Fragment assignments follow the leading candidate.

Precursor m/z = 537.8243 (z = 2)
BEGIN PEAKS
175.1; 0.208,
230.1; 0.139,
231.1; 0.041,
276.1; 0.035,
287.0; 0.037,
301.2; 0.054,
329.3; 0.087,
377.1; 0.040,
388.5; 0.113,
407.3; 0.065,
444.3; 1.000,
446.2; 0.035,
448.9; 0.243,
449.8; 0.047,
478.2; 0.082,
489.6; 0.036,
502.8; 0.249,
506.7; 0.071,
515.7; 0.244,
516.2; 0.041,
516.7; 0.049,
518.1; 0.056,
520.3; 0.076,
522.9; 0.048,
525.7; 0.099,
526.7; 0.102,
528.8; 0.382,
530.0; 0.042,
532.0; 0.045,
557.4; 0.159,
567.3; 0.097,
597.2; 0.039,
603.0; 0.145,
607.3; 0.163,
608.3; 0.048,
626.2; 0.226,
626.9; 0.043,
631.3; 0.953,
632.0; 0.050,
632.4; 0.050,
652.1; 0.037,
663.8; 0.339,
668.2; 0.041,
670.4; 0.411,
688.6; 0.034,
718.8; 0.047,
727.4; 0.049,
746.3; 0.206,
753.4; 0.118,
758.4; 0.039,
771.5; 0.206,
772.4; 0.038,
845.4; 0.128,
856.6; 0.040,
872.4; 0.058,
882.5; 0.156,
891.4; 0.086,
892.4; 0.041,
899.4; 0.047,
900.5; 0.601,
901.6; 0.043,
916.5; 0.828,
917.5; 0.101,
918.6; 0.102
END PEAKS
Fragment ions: y1 175.1 | y5 631.3 | y6 746.3 | b1 329.3 | b2 444.3 | b3 557.4 | b4 670.4 | b5 771.5 | b6 900.5 | b5-H2O 753.4 | b6-H2O 882.5 | a1 301.2 | precursor-H2O²⁺ 528.8 | b5 iso1 772.4 | b6 iso1 901.6
Ranking:
1) (+229.16)-VDLLTER (prob. 0.99)
Elemental formula: C44[13C]4H84N11[15N]O15
Bond coverage: 6 of 6
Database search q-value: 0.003
Termini: one end was not made by the enzyme
Residues whose order the peaks leave open: none

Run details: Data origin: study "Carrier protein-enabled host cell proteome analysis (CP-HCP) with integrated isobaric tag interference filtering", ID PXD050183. The sample was sourced from Escherichia coli. Sample details: strain: DH5-alpha; material: cell lysate digest; medium: LB broth. Proteolysis was carried out with trypsin. The spectra come from Orbitrap Fusion, and fragmentation was by CID. Fragment m/z values are accurate only to about 0.5.